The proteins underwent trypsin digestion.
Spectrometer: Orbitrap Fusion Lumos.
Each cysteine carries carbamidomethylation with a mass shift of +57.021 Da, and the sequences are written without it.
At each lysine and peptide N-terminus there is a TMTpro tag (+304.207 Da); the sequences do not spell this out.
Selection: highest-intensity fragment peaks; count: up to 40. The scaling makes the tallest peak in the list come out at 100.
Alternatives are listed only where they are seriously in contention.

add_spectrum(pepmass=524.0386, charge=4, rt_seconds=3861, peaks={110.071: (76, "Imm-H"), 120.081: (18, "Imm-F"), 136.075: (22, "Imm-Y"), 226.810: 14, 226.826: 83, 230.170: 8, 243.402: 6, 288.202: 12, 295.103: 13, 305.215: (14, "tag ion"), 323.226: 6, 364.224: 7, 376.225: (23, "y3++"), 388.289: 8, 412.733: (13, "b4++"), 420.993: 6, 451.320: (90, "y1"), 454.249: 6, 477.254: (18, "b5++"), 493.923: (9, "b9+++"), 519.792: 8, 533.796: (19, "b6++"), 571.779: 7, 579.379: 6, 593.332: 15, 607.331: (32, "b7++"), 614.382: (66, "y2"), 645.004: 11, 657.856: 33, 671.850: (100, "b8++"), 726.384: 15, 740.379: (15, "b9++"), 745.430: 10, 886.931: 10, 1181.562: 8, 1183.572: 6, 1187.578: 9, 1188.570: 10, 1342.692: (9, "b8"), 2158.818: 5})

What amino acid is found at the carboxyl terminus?
It is lysine (K).

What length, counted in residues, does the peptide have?
11 residues in total.

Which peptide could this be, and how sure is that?
1. TFRDELFEHYK - 0.99